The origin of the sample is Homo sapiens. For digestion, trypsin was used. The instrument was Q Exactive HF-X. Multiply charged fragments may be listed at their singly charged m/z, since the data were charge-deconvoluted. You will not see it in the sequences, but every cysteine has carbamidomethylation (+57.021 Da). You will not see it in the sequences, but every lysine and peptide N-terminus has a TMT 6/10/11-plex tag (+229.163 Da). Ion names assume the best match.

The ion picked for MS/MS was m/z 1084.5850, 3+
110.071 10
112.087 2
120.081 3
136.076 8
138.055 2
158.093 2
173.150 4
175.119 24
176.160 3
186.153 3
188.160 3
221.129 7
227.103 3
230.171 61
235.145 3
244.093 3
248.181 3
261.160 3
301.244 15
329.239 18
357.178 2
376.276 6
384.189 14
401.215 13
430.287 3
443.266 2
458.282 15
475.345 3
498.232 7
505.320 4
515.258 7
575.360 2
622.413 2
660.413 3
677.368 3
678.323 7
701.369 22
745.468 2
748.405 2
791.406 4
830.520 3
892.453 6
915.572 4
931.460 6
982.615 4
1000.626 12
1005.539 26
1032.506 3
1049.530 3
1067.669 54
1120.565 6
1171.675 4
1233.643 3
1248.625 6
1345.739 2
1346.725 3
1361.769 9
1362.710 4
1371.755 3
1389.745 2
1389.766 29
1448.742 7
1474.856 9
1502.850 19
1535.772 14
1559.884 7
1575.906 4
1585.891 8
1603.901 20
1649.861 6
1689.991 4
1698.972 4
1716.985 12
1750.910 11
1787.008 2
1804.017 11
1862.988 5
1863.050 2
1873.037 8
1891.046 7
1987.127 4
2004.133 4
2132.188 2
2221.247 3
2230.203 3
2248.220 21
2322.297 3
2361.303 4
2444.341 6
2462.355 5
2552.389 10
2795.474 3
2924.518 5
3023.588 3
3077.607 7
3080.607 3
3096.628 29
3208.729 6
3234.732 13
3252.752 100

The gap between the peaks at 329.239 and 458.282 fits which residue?
The spacing of 129.043 matches glutamate (E), whose residue mass is 129.043.

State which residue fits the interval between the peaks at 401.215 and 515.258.
The observed gap, 114.043, agrees with the residue mass of asparagine (N), 114.043.

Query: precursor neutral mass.
3250.733 Da, the result of (m/z minus 1.00728) times 3.

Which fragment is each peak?
y1: 175.119
y3: 401.215
y4: 515.258
y5: 678.323
y6: 791.406
y7: 892.453
y8: 1005.539
y9: 1120.565
y10: 1248.625
y12: 1448.742
y13: 1535.772
y16: 1862.988
b1: 329.239
b2: 458.282
b4: 701.369
b6: 931.460
b7: 1032.506
b8: 1389.766
b9: 1502.850
b10: 1603.901
b11: 1716.985
b12: 1804.017
b13: 1891.046
b14: 2004.133
b15: 2132.188
y1-NH3: 158.093
y3-NH3: 384.189
y4-NH3: 498.232
b8-H2O: 1371.755
b10-H2O: 1585.891
b11-H2O: 1698.972
b13-H2O: 1873.037
b16-NH3: 2230.203
b18-NH3: 2444.341
a1: 301.244
a2: 430.287
a8: 1361.769
a9: 1474.856
a10: 1575.906
a13: 1863.050
int. PE: 227.103
int. QD: 244.093
int. LQD: 357.178
imm. R-NH3: 112.087
imm. Y: 136.076
intact tag: 230.171

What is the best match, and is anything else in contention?
VEQDTETKITISSLQDLTLYNPER
Match confidence: high, 99%